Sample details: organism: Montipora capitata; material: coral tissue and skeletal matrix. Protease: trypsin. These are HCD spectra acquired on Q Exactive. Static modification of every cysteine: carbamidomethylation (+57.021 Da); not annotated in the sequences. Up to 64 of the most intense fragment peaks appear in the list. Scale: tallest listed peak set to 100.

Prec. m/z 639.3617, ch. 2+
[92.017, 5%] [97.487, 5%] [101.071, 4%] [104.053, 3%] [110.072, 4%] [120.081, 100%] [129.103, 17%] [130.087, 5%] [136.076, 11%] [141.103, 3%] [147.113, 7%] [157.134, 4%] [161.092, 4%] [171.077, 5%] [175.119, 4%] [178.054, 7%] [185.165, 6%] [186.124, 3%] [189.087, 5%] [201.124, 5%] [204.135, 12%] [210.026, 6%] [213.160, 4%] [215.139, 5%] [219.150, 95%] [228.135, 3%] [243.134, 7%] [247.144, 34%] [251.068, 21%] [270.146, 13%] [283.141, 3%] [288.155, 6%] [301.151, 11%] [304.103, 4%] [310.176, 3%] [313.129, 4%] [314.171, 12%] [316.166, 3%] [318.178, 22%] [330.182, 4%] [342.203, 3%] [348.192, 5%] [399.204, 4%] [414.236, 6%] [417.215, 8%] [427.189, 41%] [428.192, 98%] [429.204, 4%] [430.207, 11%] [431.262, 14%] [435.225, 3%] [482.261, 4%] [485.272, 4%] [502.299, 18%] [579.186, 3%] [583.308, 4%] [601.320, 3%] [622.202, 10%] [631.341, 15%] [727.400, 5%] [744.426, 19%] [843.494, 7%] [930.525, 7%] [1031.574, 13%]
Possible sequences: none found
Observed mass: 1276.709 Da